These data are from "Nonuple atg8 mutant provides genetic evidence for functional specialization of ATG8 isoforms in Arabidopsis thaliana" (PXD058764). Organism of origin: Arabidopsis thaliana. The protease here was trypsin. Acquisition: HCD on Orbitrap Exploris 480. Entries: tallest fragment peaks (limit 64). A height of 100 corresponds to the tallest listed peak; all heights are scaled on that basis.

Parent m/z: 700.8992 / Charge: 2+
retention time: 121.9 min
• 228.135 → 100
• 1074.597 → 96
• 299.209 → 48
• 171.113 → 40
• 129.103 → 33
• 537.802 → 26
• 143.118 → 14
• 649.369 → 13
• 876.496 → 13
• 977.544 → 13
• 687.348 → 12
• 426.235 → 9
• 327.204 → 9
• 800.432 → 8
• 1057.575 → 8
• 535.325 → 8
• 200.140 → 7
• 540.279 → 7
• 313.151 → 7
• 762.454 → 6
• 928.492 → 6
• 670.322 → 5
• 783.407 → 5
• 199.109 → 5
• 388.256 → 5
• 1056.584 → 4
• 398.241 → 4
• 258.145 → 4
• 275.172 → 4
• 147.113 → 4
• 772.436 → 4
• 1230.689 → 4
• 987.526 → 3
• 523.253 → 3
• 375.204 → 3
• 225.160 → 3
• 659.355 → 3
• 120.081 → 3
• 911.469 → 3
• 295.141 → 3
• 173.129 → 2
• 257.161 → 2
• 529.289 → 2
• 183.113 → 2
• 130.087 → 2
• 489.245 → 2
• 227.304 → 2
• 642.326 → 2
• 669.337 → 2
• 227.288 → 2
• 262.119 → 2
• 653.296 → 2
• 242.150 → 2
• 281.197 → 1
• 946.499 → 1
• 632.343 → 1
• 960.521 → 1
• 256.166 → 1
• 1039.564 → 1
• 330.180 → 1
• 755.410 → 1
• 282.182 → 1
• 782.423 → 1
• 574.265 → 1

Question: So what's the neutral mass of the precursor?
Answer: The calculation (m/z − 1.00728) × 2 returns 1399.784 Da.

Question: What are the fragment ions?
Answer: 147.113 y1; 275.172 y2; 388.256 y3; 535.325 y4; 649.369 y5; 762.454 y6; 876.496 y7; 977.544 y8; 1074.597 y9; 537.802 y9^2; 1230.689 y11; 171.113 b2; 228.135 b3; 327.204 b4; 129.103 y1-18; 130.087 y1-17; 257.161 y2-18; 258.145 y2-17; 632.343 y5-17; 960.521 y8-17; 1056.584 y9-18; 1057.575 y9-17; 529.289 y9-17^2; 143.118 a2; 200.140 a3; 299.209 a4; 199.109 PT internal; 242.150 LQ internal; 262.119 NF internal; 295.141 PTN-18 internal; 313.151 PTN internal; 375.204 INF internal; 426.235 PTNI internal; 489.245 NINF internal; 540.279 PTNIN internal; 687.348 PTNINF internal; 120.081 imm. F

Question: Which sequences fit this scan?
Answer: {"VAGVPTNINFLQK": "very high"}

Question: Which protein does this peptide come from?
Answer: Methylcrotonoyl-CoA carboxylase subunit alpha, mitochondrial (MCCA, Q42523), residues 450 to 462 (other genes whose proteins hold it: 2).

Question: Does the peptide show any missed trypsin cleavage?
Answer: There are none.

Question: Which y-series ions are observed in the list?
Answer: y1, y2, y3, y4, y5, y6, y7, y8, y9 and y11.